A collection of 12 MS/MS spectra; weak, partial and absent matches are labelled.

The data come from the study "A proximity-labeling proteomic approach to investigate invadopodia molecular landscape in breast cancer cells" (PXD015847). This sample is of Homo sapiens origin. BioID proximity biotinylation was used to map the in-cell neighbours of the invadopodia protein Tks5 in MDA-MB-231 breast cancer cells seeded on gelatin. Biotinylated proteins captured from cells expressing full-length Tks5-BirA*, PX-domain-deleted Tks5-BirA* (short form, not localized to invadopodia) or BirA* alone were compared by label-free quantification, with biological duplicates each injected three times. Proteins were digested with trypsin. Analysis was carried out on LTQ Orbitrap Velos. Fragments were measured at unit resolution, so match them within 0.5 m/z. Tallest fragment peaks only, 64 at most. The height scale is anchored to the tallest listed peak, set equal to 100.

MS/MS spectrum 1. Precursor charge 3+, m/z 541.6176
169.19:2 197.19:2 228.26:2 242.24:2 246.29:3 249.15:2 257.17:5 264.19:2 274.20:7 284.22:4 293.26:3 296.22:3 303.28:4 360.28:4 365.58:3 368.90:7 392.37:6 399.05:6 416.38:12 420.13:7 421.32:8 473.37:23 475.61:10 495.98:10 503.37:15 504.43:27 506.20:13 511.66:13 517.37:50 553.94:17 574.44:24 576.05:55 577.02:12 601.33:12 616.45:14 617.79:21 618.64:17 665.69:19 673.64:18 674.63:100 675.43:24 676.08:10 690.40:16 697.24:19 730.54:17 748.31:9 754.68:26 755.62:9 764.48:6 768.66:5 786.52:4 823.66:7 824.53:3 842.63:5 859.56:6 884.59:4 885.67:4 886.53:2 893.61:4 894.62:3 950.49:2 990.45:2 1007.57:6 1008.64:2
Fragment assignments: 228.26 (y2-18), 246.29 (y2), 416.38 (y4), 421.32 (y8-18^2), 504.43 (b8^2), 511.66 (y9^2), 517.37 (y5), 553.94 (b9^2), 601.33 (b5), 616.45 (y6), 730.54 (y7), 764.48 (b6), 859.56 (y8), 1007.57 (b8), 1008.64 (b8+i)
Match: (cam)-SNDKVYENVTGLVK (0.30); alternatively SND(cam)KVYENVTGLVK (0.25); alternatively SNDK(cam)VYENVTGLVK (0.15); alternatively other (0.30)

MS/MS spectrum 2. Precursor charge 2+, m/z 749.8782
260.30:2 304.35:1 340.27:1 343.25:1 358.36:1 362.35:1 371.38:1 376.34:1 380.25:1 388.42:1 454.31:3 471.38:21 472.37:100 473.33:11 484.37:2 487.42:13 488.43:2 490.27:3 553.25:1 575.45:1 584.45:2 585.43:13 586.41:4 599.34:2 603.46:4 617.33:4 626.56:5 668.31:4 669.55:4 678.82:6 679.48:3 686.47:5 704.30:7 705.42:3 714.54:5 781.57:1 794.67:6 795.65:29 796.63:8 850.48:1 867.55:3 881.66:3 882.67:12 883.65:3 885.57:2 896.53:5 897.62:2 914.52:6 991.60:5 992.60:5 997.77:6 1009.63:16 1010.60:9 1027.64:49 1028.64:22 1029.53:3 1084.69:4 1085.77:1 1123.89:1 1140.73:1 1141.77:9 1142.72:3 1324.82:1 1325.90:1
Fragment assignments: 340.27 (b4-18), 454.31 (y4-18), 472.37 (y4), 473.33 (y4+i), 484.37 (b6-18), 585.43 (y5), 586.41 (y5+i), 599.34 (b7-18), 617.33 (b7), 686.47 (b8-18), 704.30 (b8), 705.42 (b8+i), 714.54 (y14^2), 795.65 (y7), 796.63 (y7+i), 882.67 (y8), 883.65 (y8+i), 896.53 (b10-18), 914.52 (b10), 997.77 (y9), 1009.63 (b11-18), 1027.64 (b11), 1028.64 (b11+i), 1084.69 (y10), 1085.77 (y10+i), 1141.77 (y11), 1142.72 (y11+i)
Match: AASQGSDSPLLPAQ(deam)R (0.98)
Modifications: deamidation on Q14
Calculated monoisotopic mass: 1497.7423 Da

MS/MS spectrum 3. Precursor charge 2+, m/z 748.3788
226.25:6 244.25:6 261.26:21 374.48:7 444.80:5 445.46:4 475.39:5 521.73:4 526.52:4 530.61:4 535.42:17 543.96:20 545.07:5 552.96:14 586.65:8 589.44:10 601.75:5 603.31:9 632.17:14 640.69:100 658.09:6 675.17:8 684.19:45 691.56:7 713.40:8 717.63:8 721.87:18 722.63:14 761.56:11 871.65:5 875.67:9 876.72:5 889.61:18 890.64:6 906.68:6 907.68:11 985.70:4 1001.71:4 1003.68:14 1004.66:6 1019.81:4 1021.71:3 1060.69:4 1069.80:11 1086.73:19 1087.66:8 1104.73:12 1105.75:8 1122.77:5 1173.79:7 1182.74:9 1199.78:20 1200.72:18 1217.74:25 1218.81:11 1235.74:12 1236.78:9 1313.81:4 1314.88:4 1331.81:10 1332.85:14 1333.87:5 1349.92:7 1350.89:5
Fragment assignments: 244.25 (y2-17), 261.26 (y2), 374.48 (y3), 475.39 (y4), 535.42 (y9^2), 589.44 (y5), 603.31 (b5-18), 640.69 (y11^2), 684.19 (y12^2), 717.63 (y6), 761.56 (b7-18), 875.67 (y8), 876.72 (y8+i), 889.61 (b8-18), 907.68 (b8), 1003.68 (b9-18), 1021.71 (b9), 1069.80 (y9), 1104.73 (b10-18), 1122.77 (b10), 1182.74 (y10), 1217.74 (b11-18), 1235.74 (b11), 1236.78 (b11+i), 1331.81 (b12-18), 1332.85 (b12-17), 1333.87 (b12-17+i)
Match: ESPLH(cam)GTQNTINK (0.75); alternatively other (0.25)

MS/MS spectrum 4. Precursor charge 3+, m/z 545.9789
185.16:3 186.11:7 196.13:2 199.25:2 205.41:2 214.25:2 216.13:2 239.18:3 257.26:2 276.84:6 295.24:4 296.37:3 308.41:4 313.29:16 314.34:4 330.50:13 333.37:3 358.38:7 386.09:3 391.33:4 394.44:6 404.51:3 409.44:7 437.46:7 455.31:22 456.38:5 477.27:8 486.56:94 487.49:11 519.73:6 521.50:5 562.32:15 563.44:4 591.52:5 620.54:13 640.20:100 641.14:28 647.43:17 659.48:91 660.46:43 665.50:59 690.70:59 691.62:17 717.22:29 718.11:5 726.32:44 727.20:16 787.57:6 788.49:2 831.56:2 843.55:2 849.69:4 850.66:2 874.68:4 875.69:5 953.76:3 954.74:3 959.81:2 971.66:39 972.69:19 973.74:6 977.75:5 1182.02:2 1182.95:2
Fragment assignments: 239.18 (b2-18), 257.26 (b2), 276.84 (b5^2), 330.50 (y7^2), 358.38 (b3), 394.44 (y8^2), 455.31 (b4), 456.38 (b4+i), 477.27 (y10-18^2), 486.56 (y10^2), 562.32 (y6), 563.44 (y6+i), 591.52 (y12^2), 640.20 (y13^2), 647.43 (b6-18), 659.48 (y7), 660.46 (y7+i), 665.50 (b6), 690.70 (y14^2), 717.22 (b14^2 or y15-18^2), 726.32 (y15^2), 787.57 (y8), 788.49 (y8+i), 831.56 (b8-18), 849.69 (b8), 850.66 (b8+i), 874.68 (y9), 971.66 (y10), 972.69 (y10+i), 977.75 (b9)
Match: (cam)-KATPPIPSKPPGGFGK (0.60); alternatively K(cam)ATPPIPSKPPGGFGK (0.30)

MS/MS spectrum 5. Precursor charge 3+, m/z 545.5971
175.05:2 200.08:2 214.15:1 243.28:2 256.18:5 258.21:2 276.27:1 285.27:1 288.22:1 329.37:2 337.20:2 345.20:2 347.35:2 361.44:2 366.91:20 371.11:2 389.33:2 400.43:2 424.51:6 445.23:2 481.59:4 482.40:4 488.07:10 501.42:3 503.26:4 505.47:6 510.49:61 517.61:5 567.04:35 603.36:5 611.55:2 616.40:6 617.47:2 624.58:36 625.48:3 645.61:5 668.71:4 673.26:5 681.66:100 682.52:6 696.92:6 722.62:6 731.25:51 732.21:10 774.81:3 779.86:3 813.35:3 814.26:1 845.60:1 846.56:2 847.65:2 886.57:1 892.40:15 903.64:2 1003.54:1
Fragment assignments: 517.61 (b5), 645.61 (a6), 731.25 (b13^2)
Match: SREGSRTDDEVVQ(deam)R (0.20); alternatively SSKKGAEGSAC(cam)APGEAK (0.15); alternatively other (0.65)

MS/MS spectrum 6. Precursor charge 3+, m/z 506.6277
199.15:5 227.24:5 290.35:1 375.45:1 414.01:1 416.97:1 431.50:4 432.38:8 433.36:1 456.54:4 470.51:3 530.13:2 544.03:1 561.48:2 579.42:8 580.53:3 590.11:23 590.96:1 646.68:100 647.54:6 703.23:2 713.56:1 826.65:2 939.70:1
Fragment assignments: 227.24 (b2), 432.38 (y4), 433.36 (y4+i), 470.51 (b8^2), 579.42 (y5), 580.53 (y5+i), 590.11 (y10^2), 646.68 (y11^2), 826.65 (b7), 939.70 (b8)
Match: LIIGDKE(cam)IFGISR (0.30); alternatively LIIGD(cam)KEIFGISR (0.25); alternatively LIIGDK(cam)EIFGISR (0.20); alternatively other (0.25)

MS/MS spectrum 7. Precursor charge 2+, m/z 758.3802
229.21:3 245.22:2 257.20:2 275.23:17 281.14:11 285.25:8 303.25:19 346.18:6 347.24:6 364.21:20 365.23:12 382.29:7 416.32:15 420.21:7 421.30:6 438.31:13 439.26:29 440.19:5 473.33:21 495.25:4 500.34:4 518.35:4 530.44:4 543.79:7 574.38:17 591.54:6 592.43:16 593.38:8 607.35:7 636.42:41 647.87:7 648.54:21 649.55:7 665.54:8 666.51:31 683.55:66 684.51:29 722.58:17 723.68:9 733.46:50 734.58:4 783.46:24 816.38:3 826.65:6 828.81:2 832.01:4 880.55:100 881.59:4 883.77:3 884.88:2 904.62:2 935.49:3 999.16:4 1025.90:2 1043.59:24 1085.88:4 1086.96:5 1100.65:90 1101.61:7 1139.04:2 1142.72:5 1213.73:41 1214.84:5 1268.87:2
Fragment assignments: 275.23 (a2), 285.25 (b2-18), 303.25 (b2), 416.32 (b3), 473.33 (b4), 607.35 (y10^2), 636.42 (y5 or b5), 733.46 (y6), 734.58 (y6+i), 783.46 (b6), 880.55 (y7), 881.59 (y7+i), 1043.59 (y8), 1100.65 (y9), 1101.61 (y9+i), 1213.73 (y10), 1214.84 (y10+i), 1268.87 (b10)
Match: (ac)-FLLGYFPWDSTK (0.85); alternatively other (0.15)
Modifications: acetylation on the N-terminus
Calculated monoisotopic mass: 1514.7446 Da

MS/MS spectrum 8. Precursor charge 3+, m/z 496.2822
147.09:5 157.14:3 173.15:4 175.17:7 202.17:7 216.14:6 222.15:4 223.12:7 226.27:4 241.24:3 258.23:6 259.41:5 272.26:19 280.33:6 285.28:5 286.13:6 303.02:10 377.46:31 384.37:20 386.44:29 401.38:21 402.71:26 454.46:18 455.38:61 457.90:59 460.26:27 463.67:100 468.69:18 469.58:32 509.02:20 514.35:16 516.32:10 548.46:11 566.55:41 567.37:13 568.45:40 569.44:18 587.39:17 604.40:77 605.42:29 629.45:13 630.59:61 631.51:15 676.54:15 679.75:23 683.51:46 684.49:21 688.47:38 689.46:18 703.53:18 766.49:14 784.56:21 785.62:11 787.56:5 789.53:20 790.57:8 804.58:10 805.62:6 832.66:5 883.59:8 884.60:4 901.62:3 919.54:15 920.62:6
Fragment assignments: 147.09 (y1), 258.23 (y2-17), 303.02 (y5^2), 384.37 (b3), 402.71 (y7^2), 455.38 (b4), 460.26 (y8^2), 568.45 (b5), 569.44 (b5+i), 587.39 (y5-17), 604.40 (y5), 605.42 (y5+i), 683.51 (b6), 684.49 (b6+i), 703.53 (y6), 766.49 (b7-18), 784.56 (b7), 785.62 (b7+i), 787.56 (y7-17), 804.58 (y7), 805.62 (y7+i), 883.59 (b8), 884.60 (b8+i), 901.62 (y8-18), 919.54 (y8), 920.62 (y8+i)
Match: RVQALN(deam)TVNQSKK (0.99)
Modifications: deamidation on N6
Calculated monoisotopic mass: 1485.8263 Da

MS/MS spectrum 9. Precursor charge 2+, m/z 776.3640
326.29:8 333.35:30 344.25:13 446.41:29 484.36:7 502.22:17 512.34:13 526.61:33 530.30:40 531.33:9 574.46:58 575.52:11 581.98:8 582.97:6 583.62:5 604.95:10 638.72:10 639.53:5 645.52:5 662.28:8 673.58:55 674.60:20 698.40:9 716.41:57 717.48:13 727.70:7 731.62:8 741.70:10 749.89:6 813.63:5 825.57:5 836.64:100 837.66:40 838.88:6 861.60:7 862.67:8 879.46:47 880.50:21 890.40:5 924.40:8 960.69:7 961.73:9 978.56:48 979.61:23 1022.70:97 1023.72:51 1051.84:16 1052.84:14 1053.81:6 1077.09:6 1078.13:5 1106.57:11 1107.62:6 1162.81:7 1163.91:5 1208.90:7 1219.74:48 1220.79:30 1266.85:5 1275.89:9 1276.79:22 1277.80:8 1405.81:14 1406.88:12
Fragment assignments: 326.29 (b4-18), 333.35 (y3), 344.25 (b4), 446.41 (y4), 512.34 (b5-18), 530.30 (b5), 531.33 (b5+i), 574.46 (y5), 575.52 (y5+i), 604.95 (y9^2), 662.28 (y11^2), 673.58 (y6), 674.60 (y6+i), 698.40 (b6-18), 716.41 (b6), 717.48 (b6+i), 836.64 (y7), 837.66 (y7+i), 861.60 (b7-18), 879.46 (b7), 880.50 (b7+i), 960.69 (b8-18), 978.56 (b8), 979.61 (b8+i), 1022.70 (y8), 1023.72 (y8+i), 1106.57 (b9), 1107.62 (b9+i), 1208.90 (y9), 1219.74 (b10), 1220.79 (b10+i), 1276.79 (b11), 1277.80 (b11+i), 1405.81 (b12), 1406.88 (b12+i)
Match: (fo)-NSGGWWYVQIGEK (0.90)
Modifications: formylation on the N-terminus
Calculated monoisotopic mass: 1550.7154 Da

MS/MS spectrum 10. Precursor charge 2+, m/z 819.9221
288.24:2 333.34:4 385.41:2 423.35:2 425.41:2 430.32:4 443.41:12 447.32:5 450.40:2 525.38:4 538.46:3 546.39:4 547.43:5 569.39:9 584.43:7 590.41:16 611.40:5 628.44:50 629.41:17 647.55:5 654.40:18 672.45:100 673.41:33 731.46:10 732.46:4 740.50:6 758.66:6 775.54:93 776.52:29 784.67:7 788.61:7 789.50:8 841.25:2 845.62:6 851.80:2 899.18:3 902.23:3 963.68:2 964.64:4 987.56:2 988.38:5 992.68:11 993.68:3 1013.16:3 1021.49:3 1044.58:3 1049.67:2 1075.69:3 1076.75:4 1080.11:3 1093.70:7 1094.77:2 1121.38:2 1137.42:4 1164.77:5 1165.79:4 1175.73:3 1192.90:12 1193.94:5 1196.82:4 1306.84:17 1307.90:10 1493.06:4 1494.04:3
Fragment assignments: 333.34 (y2), 425.41 (b3-18), 430.32 (y3-17), 443.41 (b3), 447.32 (y3), 546.39 (y4), 647.55 (y5), 788.61 (b6), 845.62 (b7), 964.64 (a8), 992.68 (b8), 993.68 (b8+i), 1075.69 (b9-18), 1076.75 (b9-17), 1093.70 (b9), 1094.77 (b9+i), 1164.77 (a10), 1175.73 (b10-17), 1192.90 (b10), 1193.94 (b10+i), 1196.82 (y10), 1306.84 (b11), 1307.90 (b11+i)
Match: (cam)-RTQPTFGFTVNWK (0.55); alternatively other (0.45)

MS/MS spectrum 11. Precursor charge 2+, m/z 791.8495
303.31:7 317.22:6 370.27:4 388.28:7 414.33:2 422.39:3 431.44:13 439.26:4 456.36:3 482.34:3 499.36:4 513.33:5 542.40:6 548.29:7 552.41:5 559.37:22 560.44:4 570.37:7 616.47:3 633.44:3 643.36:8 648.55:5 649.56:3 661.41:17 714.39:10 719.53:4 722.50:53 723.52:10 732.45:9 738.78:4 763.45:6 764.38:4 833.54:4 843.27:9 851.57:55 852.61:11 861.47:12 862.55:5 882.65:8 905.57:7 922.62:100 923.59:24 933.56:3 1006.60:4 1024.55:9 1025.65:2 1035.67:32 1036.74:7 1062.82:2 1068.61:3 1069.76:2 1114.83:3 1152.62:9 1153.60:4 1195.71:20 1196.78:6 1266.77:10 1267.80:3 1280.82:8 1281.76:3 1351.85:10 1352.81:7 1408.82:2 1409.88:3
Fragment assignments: 303.31 (y3), 317.22 (b3), 370.27 (b4-18), 388.28 (b4), 414.33 (y4-17), 431.44 (y4), 542.40 (y5-17), 548.29 (b5), 559.37 (y5), 560.44 (y5+i), 633.44 (a6), 643.36 (b6-18), 661.41 (b6), 714.39 (b7-18), 722.50 (y6), 723.52 (y6+i), 732.45 (b7), 851.57 (y7), 852.61 (y7+i), 861.47 (b8), 862.55 (b8+i), 905.57 (y8-17), 922.62 (y8), 923.59 (y8+i), 1006.60 (b9-18), 1024.55 (b9), 1025.65 (b9+i), 1035.67 (y9), 1036.74 (y9+i), 1152.62 (b10), 1153.60 (b10+i), 1195.71 (y10), 1196.78 (y10+i), 1266.77 (y11), 1267.80 (y11+i), 1280.82 (b11), 1281.76 (b11+i), 1351.85 (b12), 1352.81 (b12+i), 1408.82 (b13)
Match: (cam)-SGDAC(cam)IAEYQQAGR (0.40); alternatively SGD(cam)AC(cam)IAEYQQAGR (0.35); alternatively other (0.25)

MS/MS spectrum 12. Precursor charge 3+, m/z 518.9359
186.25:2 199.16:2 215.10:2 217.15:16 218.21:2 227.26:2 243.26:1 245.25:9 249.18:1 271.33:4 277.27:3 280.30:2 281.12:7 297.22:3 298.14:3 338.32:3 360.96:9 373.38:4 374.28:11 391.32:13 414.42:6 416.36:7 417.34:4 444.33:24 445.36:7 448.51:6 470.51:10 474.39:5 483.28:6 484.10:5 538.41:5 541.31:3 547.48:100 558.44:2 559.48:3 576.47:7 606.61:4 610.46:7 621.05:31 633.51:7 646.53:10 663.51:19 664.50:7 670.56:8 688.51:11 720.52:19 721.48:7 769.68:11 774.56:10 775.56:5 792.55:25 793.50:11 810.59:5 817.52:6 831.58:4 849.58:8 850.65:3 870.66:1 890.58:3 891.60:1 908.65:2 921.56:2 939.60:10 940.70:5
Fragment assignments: 277.27 (y2-17), 297.22 (b3-18), 360.96 (y6^2), 373.38 (y3-18), 374.28 (y3-17), 391.32 (y3), 444.33 (b4-18), 541.31 (b5-18), 547.48 (y9^2), 558.44 (y4-18), 576.47 (y4), 621.05 (y10^2), 633.51 (y5), 670.56 (y11^2), 688.51 (b6-18), 720.52 (y6), 721.48 (y6+i), 849.58 (y7), 850.65 (y7+i)
Match: QSVFPFESGK(cam)PFK (0.65); alternatively QSVFPFE(cam)SGKPFK (0.10); alternatively other (0.25)